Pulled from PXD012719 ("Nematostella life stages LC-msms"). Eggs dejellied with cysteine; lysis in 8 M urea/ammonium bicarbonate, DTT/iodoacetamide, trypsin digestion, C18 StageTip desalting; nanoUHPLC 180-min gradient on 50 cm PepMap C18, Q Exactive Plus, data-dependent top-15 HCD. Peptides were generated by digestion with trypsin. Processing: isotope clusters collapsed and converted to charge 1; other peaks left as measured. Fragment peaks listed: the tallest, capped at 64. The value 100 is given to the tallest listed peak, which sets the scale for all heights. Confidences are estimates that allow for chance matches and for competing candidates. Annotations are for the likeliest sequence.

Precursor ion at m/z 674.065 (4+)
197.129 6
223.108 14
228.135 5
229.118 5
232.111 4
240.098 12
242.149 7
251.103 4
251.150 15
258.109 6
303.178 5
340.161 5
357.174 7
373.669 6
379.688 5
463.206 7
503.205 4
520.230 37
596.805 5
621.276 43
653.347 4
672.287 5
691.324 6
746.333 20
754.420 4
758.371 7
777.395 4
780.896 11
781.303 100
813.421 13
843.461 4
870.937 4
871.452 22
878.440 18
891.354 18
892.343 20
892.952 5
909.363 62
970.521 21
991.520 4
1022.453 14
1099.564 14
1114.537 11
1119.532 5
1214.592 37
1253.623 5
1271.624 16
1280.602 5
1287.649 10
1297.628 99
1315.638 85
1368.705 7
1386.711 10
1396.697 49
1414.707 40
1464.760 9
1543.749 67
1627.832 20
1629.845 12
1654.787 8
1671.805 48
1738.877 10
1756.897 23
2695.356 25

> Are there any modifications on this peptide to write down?
Yes, as follows: carbamidomethylation on C17 and carbamidomethylation on C20.

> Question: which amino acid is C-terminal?
Arginine (R)

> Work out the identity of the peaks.
781.30,y6
1297.63,b11-H2O
1315.64,b11
1543.75,b13
909.36,y7
1396.70,b12-H2O
1671.81,b14
621.28,y5
1414.71,b12
520.23,y4
1214.59,b10
871.45,b7
970.52,b8
892.34,y7-NH3
891.35,y7-H2O
251.15,b2
1099.56,b9
1022.45,y8
240.10,int. EQ-H2O
1287.65,a11
1386.71,a12
1654.79,b14-NH3
463.21,y3
242.15,int. QL
357.17,int. VEQ
758.37,b6
258.11,int. EQ
379.69,b6²⁺
892.95,b15²⁺
229.12,int. VE
303.18,y2
843.46,a7
503.21,y4-NH3

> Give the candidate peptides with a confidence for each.
LHQQNHLVEDTVEQLQC[Carbamidomethyl]TGC[Carbamidomethyl]QR - firm, 99%

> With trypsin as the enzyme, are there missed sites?
Zero.

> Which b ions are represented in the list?
b2, b6, b7, b8, b9, b10, b11, b12, b13, b14 and b15.